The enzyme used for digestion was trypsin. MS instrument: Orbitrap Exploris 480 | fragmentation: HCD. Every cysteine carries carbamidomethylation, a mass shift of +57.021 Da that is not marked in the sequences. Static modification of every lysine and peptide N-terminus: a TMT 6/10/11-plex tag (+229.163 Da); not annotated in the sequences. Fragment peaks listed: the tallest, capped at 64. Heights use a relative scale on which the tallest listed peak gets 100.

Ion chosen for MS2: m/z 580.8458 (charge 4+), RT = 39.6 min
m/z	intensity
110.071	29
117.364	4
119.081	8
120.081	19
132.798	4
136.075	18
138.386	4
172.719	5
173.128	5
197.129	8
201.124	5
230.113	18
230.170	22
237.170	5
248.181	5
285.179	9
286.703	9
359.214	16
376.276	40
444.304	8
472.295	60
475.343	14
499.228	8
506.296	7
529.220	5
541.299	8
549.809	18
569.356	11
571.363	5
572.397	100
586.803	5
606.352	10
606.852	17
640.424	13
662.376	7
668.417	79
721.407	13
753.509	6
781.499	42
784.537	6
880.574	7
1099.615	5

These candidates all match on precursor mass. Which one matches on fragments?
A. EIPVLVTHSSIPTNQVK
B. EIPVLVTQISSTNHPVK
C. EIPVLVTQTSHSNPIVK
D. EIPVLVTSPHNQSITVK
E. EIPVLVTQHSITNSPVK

It's B: EIPVLVTQISSTNHPVK.

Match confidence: near certain
Peaks accounted for:
y1	376.28
y2	475.34
y3	572.40
y3++	286.70
y7++	506.30
y8++	549.81
y9++	606.35
b1	359.21
b2	472.30
b3	569.36
b4	668.42
b5	781.50
b6	880.57
y8-NH3++	541.30
a2	444.30
a4	640.42
a5	753.51
int(VT-CO)	173.13
int(PV)	197.13
int(VT)	201.12
int(TQ)	230.11
imm. H	110.07
intact tag	230.17